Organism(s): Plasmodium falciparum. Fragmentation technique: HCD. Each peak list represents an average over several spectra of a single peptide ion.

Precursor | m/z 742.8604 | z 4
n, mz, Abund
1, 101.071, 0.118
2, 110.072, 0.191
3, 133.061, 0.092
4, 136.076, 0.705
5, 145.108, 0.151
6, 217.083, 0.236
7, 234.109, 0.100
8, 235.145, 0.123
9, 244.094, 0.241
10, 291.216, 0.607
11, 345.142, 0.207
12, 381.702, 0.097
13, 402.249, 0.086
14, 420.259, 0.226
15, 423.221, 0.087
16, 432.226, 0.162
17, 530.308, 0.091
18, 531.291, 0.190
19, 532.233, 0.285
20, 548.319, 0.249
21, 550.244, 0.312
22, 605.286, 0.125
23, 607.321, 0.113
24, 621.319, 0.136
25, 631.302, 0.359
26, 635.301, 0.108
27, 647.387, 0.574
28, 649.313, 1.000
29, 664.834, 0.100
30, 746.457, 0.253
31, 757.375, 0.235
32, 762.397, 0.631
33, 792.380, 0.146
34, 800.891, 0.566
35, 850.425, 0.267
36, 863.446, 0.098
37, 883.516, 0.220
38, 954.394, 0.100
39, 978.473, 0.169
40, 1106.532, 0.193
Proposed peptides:
1. [iTRAQ4plex]-C[Carbamidomethyl]GSTVITDQYVSGQDNSEHVVQEK[iTRAQ4plex] - 99%
Theoretical neutral mass: 2967.4124 Da | Matched intensity: 90% | Bonds covered: 17 of 23 | From protein: DNA/RNA-binding protein ALBA1 (ALBA1, Q8IAX8) | Location: 72-95 | Protein's organism: Plasmodium falciparum | Stretches of unproven order: C1-T4, G13-Q14, N16-E18
What each peak is:
649.313  b5
136.076  immonium Y
762.397  b6
291.216  y1
647.387  y4
800.891  y13^2
631.302  b5-H2O
550.244  b4
532.233  b4-H2O
850.425  y14^2
746.457  y5
548.319  y3
244.094  internal-DQ
217.083  internal-TD
757.375  y12^2
420.259  y2
883.516  y6
345.142  internal-TDQ
1106.532  b9
110.072  immonium H
531.291  y3-NH3
978.473  b8
145.108  cleaved tag
792.380  y13-NH3^2
621.319  a5
101.071  immonium Q
607.321  y9^2
664.834  y10^2
863.446  b7
530.308  y3-H2O
402.249  y2-H2O